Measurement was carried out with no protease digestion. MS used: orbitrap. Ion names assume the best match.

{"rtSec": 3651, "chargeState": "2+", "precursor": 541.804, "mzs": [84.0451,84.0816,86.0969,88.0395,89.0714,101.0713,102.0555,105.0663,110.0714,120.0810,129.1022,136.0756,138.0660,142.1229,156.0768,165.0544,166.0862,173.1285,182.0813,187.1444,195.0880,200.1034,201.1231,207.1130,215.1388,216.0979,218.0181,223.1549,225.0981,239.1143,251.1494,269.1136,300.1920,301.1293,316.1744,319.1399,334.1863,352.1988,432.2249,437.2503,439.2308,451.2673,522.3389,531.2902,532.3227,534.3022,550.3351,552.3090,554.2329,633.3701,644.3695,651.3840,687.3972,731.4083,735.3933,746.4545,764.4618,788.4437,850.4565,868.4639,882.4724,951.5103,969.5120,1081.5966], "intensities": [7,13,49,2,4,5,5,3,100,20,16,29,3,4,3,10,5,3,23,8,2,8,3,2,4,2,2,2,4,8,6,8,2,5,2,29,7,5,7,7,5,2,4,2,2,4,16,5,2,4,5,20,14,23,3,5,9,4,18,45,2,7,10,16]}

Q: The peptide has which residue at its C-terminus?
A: Tyrosine (Y).

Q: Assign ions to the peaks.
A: 86.0969 L/I immonium, 110.0714 H immonium, 136.0756 Y immonium, 173.1285 SL-CO internal, 182.0813 y1, 187.1444 a2, 201.1231 SL internal, 215.1388 b2, 223.1549 LH-CO internal, 225.0981 HS internal, 239.1143 TH internal, 251.1494 LH internal, 300.1920 SLV internal, 301.1293 y2-H2O, 319.1399 y2, 334.1863 b3-H2O, 352.1988 b3, 432.2249 y3, 437.2503 HSLV internal, 439.2308 b4, 451.2673 b8^2, 531.2902 y4, 534.3022 b5-H2O, 552.3090 b5, 633.3701 b6-H2O, 644.3695 y5, 651.3840 b6, 731.4083 y6, 746.4545 b7-H2O, 764.4618 b7, 850.4565 y7-H2O, 868.4639 y7, 951.5103 y8-H2O, 969.5120 y8

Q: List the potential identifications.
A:
1) LTHSLVLHY - 0.99

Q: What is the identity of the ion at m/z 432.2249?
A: m/z 432.2249 is due to y3, that is, the last 3 residues (LHY), charge 1+.